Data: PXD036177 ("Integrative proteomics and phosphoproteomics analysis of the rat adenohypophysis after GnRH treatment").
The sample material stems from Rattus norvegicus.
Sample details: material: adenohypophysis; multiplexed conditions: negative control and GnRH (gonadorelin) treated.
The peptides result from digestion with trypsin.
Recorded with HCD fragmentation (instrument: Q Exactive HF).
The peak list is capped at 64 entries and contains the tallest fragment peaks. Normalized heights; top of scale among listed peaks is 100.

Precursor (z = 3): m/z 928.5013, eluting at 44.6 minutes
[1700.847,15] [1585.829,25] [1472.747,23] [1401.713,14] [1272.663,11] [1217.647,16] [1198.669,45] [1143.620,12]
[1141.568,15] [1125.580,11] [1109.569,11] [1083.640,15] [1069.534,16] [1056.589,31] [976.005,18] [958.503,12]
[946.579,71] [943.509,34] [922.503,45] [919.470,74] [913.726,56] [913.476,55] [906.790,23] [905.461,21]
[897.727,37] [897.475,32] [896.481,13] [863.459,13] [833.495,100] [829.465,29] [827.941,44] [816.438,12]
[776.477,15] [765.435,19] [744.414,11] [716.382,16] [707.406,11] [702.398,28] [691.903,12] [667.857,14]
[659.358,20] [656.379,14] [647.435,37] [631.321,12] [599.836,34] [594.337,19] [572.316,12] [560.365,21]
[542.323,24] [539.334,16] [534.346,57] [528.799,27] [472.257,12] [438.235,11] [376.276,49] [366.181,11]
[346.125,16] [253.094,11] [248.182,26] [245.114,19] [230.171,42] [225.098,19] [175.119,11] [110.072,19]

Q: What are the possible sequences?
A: [TMT6plex]-AQTEGINISEEALN[Deamidated]HLGEIGTK[TMT6plex]
How sure: secure, 99%

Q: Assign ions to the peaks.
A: {"110.07": "immonium H", "225.10": "int(N[Deamidated]H-CO)", "230.17": "intact tag", "253.09": "int(N[Deamidated]H)", "346.13": "int(SEE)", "366.18": "int(LN[Deamidated]H)", "376.28": "y1", "534.35": "y3", "542.32": "y8 2+", "599.84": "y9 2+", "647.44": "y4", "656.38": "y10 2+", "659.36": "b4", "691.90": "y11 2+", "716.38": "b5", "776.48": "y5", "829.47": "b6", "833.50": "y6", "919.47": "b15 2+", "922.50": "p-H2O 3+", "943.51": "b7", "946.58": "y7", "976.01": "b16 2+", "1056.59": "b8", "1083.64": "y8", "1125.58": "b19 2+", "1143.62": "b9", "1198.67": "y9", "1272.66": "b10", "1401.71": "b11", "1472.75": "b12", "1585.83": "b13", "1700.85": "b14"}

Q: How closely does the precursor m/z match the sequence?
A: Computed m/z 928.4991, giving +2.4 ppm error.

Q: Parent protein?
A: RuvB-like 1 (Ruvbl1, P60123), residues 379 to 400.